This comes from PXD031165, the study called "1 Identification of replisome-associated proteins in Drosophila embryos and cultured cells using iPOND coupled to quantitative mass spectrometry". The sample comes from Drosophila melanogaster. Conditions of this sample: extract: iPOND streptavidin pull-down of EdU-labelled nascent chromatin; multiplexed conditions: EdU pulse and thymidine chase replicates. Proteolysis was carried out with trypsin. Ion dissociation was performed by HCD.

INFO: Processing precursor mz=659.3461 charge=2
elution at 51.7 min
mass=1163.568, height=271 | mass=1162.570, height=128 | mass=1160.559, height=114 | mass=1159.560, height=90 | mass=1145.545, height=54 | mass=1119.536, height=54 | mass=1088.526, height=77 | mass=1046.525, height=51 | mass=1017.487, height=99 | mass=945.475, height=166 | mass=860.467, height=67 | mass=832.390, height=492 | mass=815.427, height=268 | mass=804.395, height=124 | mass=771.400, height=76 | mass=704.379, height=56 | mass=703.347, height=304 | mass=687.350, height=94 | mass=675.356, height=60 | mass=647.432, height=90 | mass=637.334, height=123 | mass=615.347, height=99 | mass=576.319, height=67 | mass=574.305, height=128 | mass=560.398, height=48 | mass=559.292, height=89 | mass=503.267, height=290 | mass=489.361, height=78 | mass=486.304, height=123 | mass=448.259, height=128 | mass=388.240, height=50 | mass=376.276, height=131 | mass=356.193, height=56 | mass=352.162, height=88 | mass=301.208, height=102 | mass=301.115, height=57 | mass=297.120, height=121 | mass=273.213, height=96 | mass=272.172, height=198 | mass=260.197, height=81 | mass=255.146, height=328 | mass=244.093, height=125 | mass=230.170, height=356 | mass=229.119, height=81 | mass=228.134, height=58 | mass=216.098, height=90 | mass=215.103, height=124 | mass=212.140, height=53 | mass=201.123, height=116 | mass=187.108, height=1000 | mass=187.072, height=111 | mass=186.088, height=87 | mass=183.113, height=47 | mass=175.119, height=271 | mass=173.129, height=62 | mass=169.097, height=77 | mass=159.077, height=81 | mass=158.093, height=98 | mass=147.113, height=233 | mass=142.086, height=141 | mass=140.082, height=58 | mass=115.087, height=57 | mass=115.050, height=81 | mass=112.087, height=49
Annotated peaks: 832.390 b6, 230.170 whole tag, 255.146 y2-17, 703.347 b5, 503.267 b3, 175.119 y1, 815.427 y7, 272.172 y2, 945.475 b7, 574.305 b4, 804.395 a6, 486.304 y4, 301.208 b1, 615.347 y5, 1017.487 y9, 158.093 y1-17, 273.213 a1, 675.356 a5, 356.193 y3-17, 1046.525 b8, 388.240 b2, 112.087 Imm-R-17
Assignment: [+229.1629]-ASDAEELTPR (confidence 99%)
Monoisotopic mass: 1316.6775 Da | Error: +0.1 ppm | Share of listed intensity explained: 44% | Observed mass: 1316.678 Da | Order not fixed by the main ion series: none